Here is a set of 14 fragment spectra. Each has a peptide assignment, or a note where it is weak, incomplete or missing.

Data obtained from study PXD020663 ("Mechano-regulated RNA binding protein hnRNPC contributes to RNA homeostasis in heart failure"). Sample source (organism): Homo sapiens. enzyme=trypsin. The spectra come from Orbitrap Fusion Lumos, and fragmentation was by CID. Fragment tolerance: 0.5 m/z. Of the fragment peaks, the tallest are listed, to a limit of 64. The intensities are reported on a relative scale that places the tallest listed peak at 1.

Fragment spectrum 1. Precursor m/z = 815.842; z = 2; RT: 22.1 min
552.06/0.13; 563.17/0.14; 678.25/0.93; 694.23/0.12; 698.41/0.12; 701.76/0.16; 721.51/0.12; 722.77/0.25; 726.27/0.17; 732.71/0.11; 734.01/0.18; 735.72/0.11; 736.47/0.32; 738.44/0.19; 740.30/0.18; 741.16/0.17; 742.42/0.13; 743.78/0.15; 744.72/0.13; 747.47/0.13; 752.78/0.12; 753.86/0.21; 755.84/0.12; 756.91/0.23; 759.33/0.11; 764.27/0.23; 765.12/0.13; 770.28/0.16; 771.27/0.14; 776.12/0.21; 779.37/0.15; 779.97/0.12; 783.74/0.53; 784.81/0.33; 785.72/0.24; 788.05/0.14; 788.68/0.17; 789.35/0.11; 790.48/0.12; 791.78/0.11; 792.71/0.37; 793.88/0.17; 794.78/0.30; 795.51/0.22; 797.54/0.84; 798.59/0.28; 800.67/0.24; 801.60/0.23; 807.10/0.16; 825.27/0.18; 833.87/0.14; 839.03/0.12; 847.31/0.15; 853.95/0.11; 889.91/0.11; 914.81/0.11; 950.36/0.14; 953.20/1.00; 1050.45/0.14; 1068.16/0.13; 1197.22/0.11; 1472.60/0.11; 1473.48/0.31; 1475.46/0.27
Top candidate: (+304.21)-EEN(+0.98)NTGEC(+57.02)C(+57.02)GR (very strong, 98%)
Matched intensity: 21%
Cleavages seen: 5 of 10
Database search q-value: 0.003
Protein match: von Willebrand factor (VWF, P04275)
Taxon: Homo sapiens
Observed mass: 1629.669 Da
Peak labels:
- 552.06: y4
- 563.17: b2
- 678.25: b3
- 738.44: y6
- 807.10: precursor-H2O++
- 950.36: b6
- 953.20: y8
- 1050.45: y9-H2O

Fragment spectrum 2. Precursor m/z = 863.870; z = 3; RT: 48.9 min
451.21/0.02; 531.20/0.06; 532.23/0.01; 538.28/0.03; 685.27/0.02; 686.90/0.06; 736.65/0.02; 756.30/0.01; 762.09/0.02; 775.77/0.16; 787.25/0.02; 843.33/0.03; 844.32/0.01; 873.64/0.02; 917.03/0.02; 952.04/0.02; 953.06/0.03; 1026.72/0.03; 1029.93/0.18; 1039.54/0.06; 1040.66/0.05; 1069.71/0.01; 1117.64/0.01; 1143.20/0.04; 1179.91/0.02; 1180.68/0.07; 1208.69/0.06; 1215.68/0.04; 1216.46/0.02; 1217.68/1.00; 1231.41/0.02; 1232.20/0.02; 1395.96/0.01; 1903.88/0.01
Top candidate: (+304.21)-PEPGK(+304.21)K(+304.21)PVSAFSK(+304.21) isolated at M+1 (very strong, 99%)
Matched intensity: 31%
Cleavages seen: 6 of 12
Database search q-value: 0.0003
Protein match: Myosin-binding protein C, cardiac-type (MYBPC3, Q14896)
Taxon: Homo sapiens
Observed mass: 2588.588 Da (M+1 peak)
Peak labels:
- 451.21: y1
- 531.20: b2
- 532.23: b2 13C
- 538.28: y2
- 686.90: y11+++
- 775.77: b6++
- 843.33: y5
- 844.32: y5 13C
- 873.64: b8++
- 1029.93: y11++
- 1039.54: y7
- 1040.66: y7 13C
- 1117.64: b5

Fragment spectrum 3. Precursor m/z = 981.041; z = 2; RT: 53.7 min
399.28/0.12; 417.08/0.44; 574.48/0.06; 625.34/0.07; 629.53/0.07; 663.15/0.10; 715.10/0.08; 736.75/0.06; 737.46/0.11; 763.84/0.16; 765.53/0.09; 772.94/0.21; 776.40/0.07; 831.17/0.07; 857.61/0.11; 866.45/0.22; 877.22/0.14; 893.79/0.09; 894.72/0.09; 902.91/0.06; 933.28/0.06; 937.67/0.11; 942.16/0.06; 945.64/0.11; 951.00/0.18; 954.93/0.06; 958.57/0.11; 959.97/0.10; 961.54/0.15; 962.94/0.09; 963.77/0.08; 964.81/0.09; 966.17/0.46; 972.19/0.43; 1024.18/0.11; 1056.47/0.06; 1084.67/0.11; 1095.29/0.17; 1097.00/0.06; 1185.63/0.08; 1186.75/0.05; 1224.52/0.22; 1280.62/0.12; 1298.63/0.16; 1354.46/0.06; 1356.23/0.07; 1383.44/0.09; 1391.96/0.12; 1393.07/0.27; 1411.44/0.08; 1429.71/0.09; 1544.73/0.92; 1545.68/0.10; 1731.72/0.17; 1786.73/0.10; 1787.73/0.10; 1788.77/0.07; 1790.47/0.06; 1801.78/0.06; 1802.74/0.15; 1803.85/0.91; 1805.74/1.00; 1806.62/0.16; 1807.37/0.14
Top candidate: (+304.21)-K(+304.21)EAFTIMDQNR (moderate, 70%); (+304.21)-K(+304.21)EAFTLMDQNR (very weak, 30%)
Mass alone cannot separate the I and L versions.
Observed mass: 1960.067 Da
Peak labels, assuming the first:
- 417.08: y3
- 663.15: y5
- 737.46: b1
- 772.94: b8++
- 776.40: y6
- 866.45: b2
- 877.22: y7
- 937.67: b3
- 972.19: precursor-H2O++
- 1056.47: a4
- 1084.67: b4
- 1095.29: y9
- 1185.63: b5
- 1186.75: b5 13C
- 1224.52: y10
- 1280.62: b6-H2O
- 1298.63: b6
- 1429.71: b7
- 1544.73: b8
- 1545.68: b8 13C
- 1786.73: b10
- 1787.73: b10 13C

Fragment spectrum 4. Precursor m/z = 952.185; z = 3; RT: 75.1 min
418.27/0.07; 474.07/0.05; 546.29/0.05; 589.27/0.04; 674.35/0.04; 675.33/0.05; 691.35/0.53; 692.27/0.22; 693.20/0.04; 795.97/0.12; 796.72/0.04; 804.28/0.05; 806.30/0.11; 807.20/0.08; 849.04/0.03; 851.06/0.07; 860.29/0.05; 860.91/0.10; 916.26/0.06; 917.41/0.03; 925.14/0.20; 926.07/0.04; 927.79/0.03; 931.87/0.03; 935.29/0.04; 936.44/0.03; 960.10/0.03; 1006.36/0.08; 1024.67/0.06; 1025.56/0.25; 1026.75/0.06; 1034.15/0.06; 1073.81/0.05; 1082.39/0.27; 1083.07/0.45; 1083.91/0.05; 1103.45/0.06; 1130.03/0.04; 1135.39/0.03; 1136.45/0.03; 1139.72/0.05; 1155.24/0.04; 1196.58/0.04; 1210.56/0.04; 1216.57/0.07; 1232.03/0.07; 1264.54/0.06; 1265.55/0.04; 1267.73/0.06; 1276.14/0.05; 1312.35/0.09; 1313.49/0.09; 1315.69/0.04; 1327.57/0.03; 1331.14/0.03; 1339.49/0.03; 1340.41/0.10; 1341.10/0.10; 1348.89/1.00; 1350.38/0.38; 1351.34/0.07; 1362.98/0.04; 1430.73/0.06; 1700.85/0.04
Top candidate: (+304.21)-LQEEIQLK(+304.21)EEAEN(+0.98)NLAAFR (strong, 85%); (+304.21)-LQEEIQLK(+304.21)EEAENN(+0.98)LAAFR (very weak, 10%)
Localization is not certain.
Matched intensity: 43%
Cleavages seen: 13 of 18
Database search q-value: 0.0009
Protein match: Desmin (DES, P17661)
Taxon: Homo sapiens
Observed mass: 2853.533 Da
Peak labels, assuming the first:
- 418.27: b1
- 546.29: b2
- 674.35: y6-NH3
- 675.33: b3
- 691.35: y6
- 692.27: y6 13C
- 795.97: b8++
- 804.28: b4
- 806.30: y7
- 849.04: y12++
- 860.91: b9++
- 925.14: b10++
- 935.29: y8
- 1006.36: y9
- 1025.56: b12++
- 1083.07: b13++
- 1135.39: y10
- 1139.72: b14++
- 1155.24: y17++
- 1264.54: y11
- 1265.55: y11 13C
- 1340.41: b18++

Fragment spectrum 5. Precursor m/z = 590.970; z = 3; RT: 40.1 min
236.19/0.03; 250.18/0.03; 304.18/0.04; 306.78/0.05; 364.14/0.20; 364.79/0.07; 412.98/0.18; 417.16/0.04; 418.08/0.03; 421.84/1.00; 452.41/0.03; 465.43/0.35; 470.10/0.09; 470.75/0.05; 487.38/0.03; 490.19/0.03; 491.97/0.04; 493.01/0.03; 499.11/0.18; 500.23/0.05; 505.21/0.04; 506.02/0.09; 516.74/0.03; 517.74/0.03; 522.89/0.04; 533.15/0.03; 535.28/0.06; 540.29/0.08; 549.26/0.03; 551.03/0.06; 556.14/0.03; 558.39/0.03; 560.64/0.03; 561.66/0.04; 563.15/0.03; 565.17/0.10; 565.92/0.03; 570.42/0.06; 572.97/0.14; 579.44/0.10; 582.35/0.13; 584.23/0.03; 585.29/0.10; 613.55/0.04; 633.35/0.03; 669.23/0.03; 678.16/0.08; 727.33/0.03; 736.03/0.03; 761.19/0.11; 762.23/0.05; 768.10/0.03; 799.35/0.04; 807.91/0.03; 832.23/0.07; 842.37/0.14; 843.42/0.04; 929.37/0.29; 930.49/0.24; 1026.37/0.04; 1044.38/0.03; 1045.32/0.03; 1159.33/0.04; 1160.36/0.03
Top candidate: (+304.21)-GHLDDPASQEIER (very strong, 99%)
Matched intensity: 56%
Cleavages seen: 8 of 12
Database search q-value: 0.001
Protein match: Aconitate hydratase, mitochondrial (ACO2, Q99798)
Taxon: Homo sapiens
Observed mass: 1769.888 Da
Peak labels:
- 364.14: b4++
- 417.16: y3
- 421.84: b5++
- 465.43: y8++
- 470.10: b6++
- 499.11: b2
- 500.23: b2 13C
- 506.02: b7++
- 549.26: b8++
- 584.23: a3
- 678.16: b10++
- 727.33: b4
- 761.19: y6
- 762.23: y6 13C
- 832.23: y7
- 842.37: b5
- 843.42: b5 13C
- 929.37: y8
- 1026.37: y9-H2O
- 1044.38: y9
- 1159.33: y10
- 1160.36: y10 13C

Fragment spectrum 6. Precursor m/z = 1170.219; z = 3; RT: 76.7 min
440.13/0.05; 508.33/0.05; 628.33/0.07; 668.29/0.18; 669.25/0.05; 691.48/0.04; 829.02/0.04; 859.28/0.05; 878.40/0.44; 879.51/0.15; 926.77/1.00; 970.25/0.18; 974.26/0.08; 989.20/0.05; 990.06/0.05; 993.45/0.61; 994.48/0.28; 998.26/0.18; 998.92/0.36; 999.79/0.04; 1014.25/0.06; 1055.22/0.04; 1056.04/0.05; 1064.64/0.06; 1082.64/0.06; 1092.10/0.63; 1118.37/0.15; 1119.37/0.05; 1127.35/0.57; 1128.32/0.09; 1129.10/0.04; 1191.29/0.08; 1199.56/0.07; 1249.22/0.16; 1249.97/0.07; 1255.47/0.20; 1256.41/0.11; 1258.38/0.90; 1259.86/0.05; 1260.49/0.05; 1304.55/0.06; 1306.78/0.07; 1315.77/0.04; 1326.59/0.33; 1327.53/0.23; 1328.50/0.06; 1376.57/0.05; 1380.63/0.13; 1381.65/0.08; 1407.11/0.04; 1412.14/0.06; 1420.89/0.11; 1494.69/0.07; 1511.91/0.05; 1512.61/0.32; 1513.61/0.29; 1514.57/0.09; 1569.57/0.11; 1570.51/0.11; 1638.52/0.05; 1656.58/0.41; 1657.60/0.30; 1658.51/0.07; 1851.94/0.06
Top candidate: (+304.21)-SQC(+57.02)C(+57.02)SSLGAAWGSPC(+57.02)TLC(+57.02)QVDPIC(+57.02)GK(+304.21) isolated at M+1 (very strong, 98%)
Matched intensity: 75%
Cleavages seen: 11 of 25
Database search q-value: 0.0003
Protein match: Fibrillin-1 (FBN1, P35555)
Taxon: Homo sapiens
Observed mass: 3507.635 Da (M+1 peak)
Peak labels:
- 508.33: y2
- 668.29: y3
- 669.25: y3 13C
- 829.02: b13++
- 878.40: y5
- 879.51: y5 13C
- 926.77: y13++
- 970.25: y14++
- 993.45: y6
- 994.48: y6 13C
- 998.26: y15++
- 1014.25: b6
- 1064.64: b17++
- 1118.37: y17-NH3++ or y17-H2O++
- 1127.35: b7 or y17++
- 1199.56: b19-H2O++
- 1249.22: b20-H2O++
- 1255.47: b9
- 1256.41: b9 13C
- 1258.38: b20++
- 1315.77: b21++
- 1326.59: b10
- 1327.53: b10 13C
- 1380.63: y9
- 1381.65: y9 13C
- 1420.89: b23++
- 1512.61: b11
- 1513.61: b11 13C
- 1569.57: b12
- 1570.51: b12 13C
- 1656.58: b13
- 1657.60: b13 13C
- 1851.94: y13

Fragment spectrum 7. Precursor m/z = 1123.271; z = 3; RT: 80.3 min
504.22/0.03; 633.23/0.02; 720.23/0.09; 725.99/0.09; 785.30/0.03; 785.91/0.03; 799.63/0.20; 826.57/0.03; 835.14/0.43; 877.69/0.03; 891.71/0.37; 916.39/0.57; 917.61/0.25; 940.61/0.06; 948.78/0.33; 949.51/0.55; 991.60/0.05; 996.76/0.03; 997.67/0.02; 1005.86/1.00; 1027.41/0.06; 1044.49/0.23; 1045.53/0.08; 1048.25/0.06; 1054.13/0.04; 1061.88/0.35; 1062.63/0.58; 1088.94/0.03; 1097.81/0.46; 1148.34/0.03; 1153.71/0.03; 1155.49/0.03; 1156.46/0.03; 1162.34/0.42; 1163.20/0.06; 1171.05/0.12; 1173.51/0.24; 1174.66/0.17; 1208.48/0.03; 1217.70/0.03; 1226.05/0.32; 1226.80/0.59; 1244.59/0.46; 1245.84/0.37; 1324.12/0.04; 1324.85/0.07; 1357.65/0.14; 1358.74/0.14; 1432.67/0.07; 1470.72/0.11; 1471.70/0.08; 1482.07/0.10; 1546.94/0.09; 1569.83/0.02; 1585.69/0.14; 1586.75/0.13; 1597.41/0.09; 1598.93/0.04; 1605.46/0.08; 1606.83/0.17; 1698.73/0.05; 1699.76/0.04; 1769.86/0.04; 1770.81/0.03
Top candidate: (+304.21)-Q(+0.98)K(+304.21)EVNENFAIDLIAEQPVSEVETR (very weak, 35%); (+304.21)-QK(+304.21)EVN(+0.98)ENFAIDLIAEQPVSEVETR (very weak, 25%); (+304.21)-QK(+304.21)EVNENFAIDLIAEQPVSEVETR isolated at M+1 (very weak, 20%); (+304.21)-QK(+304.21)EVNEN(+0.98)FAIDLIAEQPVSEVETR (very weak, 15%)
Protein match: NADH dehydrogenase [ubiquinone] iron-sulfur protein 6, mitochondrial (NDUFS6, O75380)
Taxon: Homo sapiens
Observed mass: 3366.791 Da
Peak labels, assuming the first:
- 504.22: y4
- 633.23: y5
- 720.23: y6
- 916.39: y8
- 949.51: b11++
- 1005.86: b12++
- 1027.41: y9-NH3
- 1044.49: y9
- 1045.53: y9 13C
- 1062.63: b13++
- 1097.81: b14++
- 1153.71: b15-H2O++
- 1155.49: y10-H2O
- 1162.34: b15++
- 1173.51: y10
- 1174.66: y10 13C
- 1217.70: b16-H2O++
- 1226.80: b16++
- 1244.59: y11
- 1324.85: b18++
- 1357.65: y12
- 1358.74: y12 13C
- 1432.67: b20++
- 1470.72: y13
- 1471.70: y13 13C
- 1482.07: b21++
- 1546.94: b22++
- 1585.69: y14
- 1586.75: y14 13C
- 1597.41: b23++
- 1598.93: b8
- 1698.73: y15
- 1699.76: y15 13C
- 1769.86: y16
- 1770.81: y16 13C

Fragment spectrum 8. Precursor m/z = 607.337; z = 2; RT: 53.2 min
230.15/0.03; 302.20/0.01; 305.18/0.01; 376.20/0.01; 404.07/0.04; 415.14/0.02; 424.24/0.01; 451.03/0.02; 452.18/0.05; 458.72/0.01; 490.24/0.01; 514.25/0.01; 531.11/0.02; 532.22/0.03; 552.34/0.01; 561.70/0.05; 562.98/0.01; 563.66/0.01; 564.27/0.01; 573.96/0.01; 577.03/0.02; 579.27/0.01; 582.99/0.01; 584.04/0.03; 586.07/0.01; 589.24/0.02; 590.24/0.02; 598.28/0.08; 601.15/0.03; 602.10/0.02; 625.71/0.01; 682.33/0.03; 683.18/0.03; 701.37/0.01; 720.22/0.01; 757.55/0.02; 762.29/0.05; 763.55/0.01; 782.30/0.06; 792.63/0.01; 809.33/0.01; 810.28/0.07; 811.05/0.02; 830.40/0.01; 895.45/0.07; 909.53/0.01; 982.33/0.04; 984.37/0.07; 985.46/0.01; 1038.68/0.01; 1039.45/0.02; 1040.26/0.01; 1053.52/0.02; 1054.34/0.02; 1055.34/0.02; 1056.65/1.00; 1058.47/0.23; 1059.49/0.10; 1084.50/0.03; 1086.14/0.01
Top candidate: (+304.21)-FC(+57.02)AVISGR (strong, 90%)
Matched intensity: 15%
Cleavages seen: 5 of 7
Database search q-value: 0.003
Protein match: Titin (TTN, Q8WZ42)
Taxon: Homo sapiens
Observed mass: 1212.659 Da
Peak labels:
- 415.14: y4-NH3
- 452.18: b1
- 598.28: precursor-H2O++
- 683.18: b3
- 762.29: y7
- 782.30: b4
- 895.45: b5
- 982.33: b6

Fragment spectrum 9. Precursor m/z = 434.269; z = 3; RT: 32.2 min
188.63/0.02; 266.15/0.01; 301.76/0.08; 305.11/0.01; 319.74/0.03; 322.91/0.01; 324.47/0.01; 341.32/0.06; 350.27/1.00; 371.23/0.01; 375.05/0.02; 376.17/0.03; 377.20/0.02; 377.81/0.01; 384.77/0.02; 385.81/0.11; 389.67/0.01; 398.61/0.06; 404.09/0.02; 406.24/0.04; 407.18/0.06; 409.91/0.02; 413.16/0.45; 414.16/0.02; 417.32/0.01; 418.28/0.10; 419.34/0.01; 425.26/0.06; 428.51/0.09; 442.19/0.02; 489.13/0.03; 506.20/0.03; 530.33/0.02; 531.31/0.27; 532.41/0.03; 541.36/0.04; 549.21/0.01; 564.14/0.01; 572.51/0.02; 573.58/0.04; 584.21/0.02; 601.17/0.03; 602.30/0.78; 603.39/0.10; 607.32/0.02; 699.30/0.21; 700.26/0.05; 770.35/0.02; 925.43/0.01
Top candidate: (+304.21)-IIAPANLER (very strong, 98%)
Matched intensity: 65%
Cleavages seen: 3 of 8
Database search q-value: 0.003
Protein match: Abl interactor 2 (ABI2, Q9NYB9)
Taxon: Homo sapiens
Observed mass: 1299.785 Da
Peak labels:
- 350.27: y6++ or b4++
- 385.81: y7++ or b5++
- 418.28: b1
- 419.34: b1 13C
- 428.51: precursor-H2O+++
- 531.31: b2 or y4
- 602.30: y5
- 603.39: y5 13C
- 699.30: y6
- 700.26: y6 13C

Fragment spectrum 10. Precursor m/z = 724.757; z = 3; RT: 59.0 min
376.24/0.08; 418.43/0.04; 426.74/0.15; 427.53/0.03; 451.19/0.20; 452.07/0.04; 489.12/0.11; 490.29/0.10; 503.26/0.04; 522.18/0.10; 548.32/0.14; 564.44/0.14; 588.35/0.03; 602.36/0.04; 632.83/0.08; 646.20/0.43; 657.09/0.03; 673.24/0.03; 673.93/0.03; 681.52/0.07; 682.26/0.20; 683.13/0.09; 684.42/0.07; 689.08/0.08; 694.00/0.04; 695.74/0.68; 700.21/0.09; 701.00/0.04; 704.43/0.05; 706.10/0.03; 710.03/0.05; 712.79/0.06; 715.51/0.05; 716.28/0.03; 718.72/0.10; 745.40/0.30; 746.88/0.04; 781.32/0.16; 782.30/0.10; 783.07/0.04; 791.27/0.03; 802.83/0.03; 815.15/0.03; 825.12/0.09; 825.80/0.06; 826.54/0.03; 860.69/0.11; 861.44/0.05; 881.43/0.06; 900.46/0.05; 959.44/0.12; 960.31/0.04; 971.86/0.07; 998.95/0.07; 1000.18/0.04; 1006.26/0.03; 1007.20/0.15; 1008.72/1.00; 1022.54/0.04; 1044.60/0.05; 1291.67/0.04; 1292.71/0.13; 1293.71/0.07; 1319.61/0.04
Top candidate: (+304.21)-K(+304.21)DAGFYVVC(+57.02)AK(+304.21) isolated at M+2 (very strong, 99%)
Matched intensity: 42%
Cleavages seen: 7 of 10
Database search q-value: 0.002
Protein match: Titin (TTN, Q8WZ42)
Taxon: Homo sapiens
Observed mass: 2171.249 Da (M+2 peak)
Peak labels:
- 426.74: b2++
- 451.19: y1
- 452.07: y1 13C
- 522.18: y2 or y6++
- 564.44: b5++
- 646.20: b6++
- 682.26: y3
- 683.13: y3 13C
- 695.74: b7++
- 745.40: b8++
- 781.32: y4
- 782.30: y4 13C
- 825.12: b9++
- 860.69: b10++

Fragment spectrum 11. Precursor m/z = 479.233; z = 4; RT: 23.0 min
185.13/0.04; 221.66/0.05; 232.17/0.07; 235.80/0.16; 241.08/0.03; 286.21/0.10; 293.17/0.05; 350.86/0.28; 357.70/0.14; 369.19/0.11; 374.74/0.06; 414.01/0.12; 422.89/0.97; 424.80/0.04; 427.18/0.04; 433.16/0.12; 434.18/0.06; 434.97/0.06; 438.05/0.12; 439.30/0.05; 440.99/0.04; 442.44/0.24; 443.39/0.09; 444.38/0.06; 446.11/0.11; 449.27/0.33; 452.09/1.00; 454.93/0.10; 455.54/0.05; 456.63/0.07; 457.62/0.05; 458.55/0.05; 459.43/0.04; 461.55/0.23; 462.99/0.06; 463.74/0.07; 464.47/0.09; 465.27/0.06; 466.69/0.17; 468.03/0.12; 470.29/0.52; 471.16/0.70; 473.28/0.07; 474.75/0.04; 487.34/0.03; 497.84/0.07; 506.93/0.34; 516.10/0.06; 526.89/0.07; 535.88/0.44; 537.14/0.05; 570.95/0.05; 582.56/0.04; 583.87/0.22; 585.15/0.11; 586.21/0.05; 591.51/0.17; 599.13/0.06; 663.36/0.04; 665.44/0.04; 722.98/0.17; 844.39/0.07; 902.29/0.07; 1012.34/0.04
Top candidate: no peptide assigned
Observed mass: 1912.903 Da

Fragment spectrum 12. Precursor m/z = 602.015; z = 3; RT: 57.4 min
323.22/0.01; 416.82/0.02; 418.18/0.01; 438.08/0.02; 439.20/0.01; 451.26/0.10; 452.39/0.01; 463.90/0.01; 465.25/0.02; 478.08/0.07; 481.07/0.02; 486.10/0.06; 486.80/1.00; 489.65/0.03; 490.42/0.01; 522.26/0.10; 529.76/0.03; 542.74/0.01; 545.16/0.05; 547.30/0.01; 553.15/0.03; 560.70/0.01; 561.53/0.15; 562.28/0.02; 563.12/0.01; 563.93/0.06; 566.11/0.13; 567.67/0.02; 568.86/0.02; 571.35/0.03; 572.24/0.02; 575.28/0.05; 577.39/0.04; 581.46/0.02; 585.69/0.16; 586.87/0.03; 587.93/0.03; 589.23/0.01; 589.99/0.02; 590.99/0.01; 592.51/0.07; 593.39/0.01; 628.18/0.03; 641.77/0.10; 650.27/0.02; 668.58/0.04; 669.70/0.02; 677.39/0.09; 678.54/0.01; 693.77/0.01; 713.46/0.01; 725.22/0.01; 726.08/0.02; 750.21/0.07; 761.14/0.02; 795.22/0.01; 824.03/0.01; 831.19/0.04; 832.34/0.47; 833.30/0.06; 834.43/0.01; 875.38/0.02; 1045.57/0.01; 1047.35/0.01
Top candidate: (+304.21)-IPDMAPPQQAK(+304.21) (very strong, 99%)
Matched intensity: 53%
Cleavages seen: 3 of 10
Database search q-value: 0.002
Protein match: Myomesin-2 (MYOM2, P54296)
Taxon: Homo sapiens
Observed mass: 1803.023 Da
Peak labels:
- 416.82: b5++
- 451.26: y1
- 452.39: y1 13C
- 486.80: y6++
- 522.26: y2 or y7++
- 641.77: b9++
- 677.39: b10++
- 832.34: b5
- 833.30: b5 13C

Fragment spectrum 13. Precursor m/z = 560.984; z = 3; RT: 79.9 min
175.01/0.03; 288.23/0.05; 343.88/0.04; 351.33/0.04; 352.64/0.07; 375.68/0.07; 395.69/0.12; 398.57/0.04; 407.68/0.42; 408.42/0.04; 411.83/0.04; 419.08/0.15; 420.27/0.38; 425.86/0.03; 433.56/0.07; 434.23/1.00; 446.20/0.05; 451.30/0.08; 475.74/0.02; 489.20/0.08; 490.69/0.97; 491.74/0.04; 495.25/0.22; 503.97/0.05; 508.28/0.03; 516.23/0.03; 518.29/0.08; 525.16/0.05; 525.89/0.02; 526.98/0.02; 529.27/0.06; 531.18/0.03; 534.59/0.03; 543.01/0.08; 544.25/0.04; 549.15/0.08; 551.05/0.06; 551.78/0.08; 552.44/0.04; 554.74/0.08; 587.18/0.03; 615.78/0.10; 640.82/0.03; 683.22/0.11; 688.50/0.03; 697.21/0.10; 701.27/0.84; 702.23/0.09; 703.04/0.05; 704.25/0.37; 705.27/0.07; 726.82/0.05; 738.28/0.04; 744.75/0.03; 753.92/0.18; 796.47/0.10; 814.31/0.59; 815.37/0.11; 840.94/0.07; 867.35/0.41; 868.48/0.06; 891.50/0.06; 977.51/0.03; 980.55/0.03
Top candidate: (+304.21)-VNWYLN(+0.98)GQLIR (strong, 90%)
Matched intensity: 66%
Cleavages seen: 8 of 10
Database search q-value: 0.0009
Protein match: Titin (TTN, Q8WZ42)
Taxon: Homo sapiens
Observed mass: 1679.930 Da
Peak labels:
- 175.01: y1
- 288.23: y2
- 407.68: y7++
- 434.23: b4++
- 489.20: y8++
- 490.69: b5++
- 518.29: b2
- 529.27: y4
- 640.82: b8++
- 697.21: b9++
- 701.27: y6
- 702.23: y6 13C
- 704.25: b3
- 705.27: b3 13C
- 753.92: b10++
- 814.31: y7
- 815.37: y7 13C
- 867.35: b4
- 868.48: b4 13C
- 977.51: y8
- 980.55: b5

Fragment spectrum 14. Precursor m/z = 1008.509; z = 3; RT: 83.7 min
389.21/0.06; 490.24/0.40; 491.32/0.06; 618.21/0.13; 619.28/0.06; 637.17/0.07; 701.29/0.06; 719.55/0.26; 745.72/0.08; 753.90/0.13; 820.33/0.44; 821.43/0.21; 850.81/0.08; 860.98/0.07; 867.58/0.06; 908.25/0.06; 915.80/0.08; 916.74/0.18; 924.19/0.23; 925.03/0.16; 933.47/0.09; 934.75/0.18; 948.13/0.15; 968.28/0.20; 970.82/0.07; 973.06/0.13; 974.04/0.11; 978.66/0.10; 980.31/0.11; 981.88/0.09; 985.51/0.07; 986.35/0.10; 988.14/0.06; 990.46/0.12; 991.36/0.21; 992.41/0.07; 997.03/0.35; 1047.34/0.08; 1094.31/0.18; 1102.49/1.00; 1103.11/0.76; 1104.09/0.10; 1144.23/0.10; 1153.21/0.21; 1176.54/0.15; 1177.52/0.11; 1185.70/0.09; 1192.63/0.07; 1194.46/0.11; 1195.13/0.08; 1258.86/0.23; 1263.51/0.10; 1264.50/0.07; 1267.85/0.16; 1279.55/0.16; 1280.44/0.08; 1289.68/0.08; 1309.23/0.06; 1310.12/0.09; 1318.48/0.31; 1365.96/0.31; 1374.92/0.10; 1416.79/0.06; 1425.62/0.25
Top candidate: unknown
Observed mass: 3022.505 Da